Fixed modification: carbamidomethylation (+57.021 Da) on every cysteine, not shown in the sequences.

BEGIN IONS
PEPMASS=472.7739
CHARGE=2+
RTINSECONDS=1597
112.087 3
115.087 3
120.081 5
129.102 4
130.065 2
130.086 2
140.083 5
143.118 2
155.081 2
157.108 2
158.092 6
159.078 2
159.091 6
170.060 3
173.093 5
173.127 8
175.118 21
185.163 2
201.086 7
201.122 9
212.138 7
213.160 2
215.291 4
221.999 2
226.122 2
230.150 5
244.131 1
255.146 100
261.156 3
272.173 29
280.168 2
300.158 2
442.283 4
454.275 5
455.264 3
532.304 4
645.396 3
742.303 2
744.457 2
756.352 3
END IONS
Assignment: AEVLASLNK
P(correct): 90%
Other candidates: nothing close
Mods: none; Chemical formula: C41H73N11O14; Error: -0.6 ppm; Explained intensity: 12%; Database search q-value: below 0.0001; Residues the ladder does not order: A1-E2, A5-L7, N8-K9
Peak annotations: y2 at 261.16 | y5 at 532.30 | y6 at 645.40 | y7 at 744.46 | b2 at 201.09 | b3 at 300.16 | y1-H2O at 129.10 | y1-NH3 at 130.09 | y2-NH3 at 244.13 | a2 at 173.09

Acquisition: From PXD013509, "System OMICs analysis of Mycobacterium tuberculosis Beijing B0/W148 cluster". The sample was prepared from Mycobacterium tuberculosis. Recorded for this sample: material: cells; medium: Middlebrook 7H9 with OADC; extract: whole-cell lysate, in-gel trypsin digest. Enzyme used for proteolysis: trypsin. The instrument used was Q Exactive.